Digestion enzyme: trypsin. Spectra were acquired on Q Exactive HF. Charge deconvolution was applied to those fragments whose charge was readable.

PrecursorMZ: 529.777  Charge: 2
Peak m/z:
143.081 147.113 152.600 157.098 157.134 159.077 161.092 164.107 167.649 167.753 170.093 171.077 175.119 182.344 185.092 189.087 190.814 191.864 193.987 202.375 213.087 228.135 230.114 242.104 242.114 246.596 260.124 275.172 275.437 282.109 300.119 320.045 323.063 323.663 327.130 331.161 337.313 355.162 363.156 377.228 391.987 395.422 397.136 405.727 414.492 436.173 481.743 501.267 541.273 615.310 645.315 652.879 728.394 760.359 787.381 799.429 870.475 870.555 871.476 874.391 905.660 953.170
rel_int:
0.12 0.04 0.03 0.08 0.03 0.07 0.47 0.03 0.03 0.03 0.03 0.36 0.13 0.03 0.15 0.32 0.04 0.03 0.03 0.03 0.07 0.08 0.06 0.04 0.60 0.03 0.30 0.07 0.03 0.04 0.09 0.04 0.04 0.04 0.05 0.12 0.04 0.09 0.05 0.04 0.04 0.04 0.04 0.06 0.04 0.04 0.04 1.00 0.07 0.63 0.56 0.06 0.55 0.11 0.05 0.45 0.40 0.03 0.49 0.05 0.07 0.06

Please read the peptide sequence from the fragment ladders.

The precursor at m/z 529.777, charge 2+, has a neutral mass of 1057.539 Da.

The y series goes from the C-terminus, and its starting value is water plus a proton (19.018):
y1 147.113: +128.095 = K
y2 275.172: +128.059 = Q
y4 501.267: +226.095 = a gap that fits E + P (order open)
y5 615.310: +114.043 = N
y6 728.394: +113.084 = L/I
y7 799.429: +71.035 = A
y8 870.475: +71.046 = A
From: last y ion; to: whole peptide (MH+); difference: 188.07 = a gap that fits G + M, or S + T (order open)

b ions read from the N-terminal end; the starting point is a proton (1.007):
b2 189.087: +188.080 = a gap that fits G + M, or S + T (order open)
b3 260.124: +71.037 = A
b4 331.161: +71.037 = A

Together the steps give <188.080>AALN<226.095>QK, with each open stretch written as its mass. L stands for leucine or isoleucine, which have the same mass.

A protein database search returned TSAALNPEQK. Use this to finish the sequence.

TS weighs 188.080, for the gap of 188.080.
PE weighs 226.095, for the gap of 226.095.
The peptide's calculated mass is 1057.540 Da.

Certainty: secure
Assignments: 147.113 = y1 | 275.172 = y2 | 501.267 = y4 | 615.310 = y5 | 728.394 = y6 | 799.429 = y7 | 870.475 = y8 | 189.087 = b2 | 260.124 = b3 | 331.161 = b4 | 171.077 = b2-18 | 242.114 = b3-18 | 161.092 = a2 | 143.081 = int AA | 159.077 = int SA | 228.135 = int LN | 230.114 = int SAA | 355.162 = int PEQ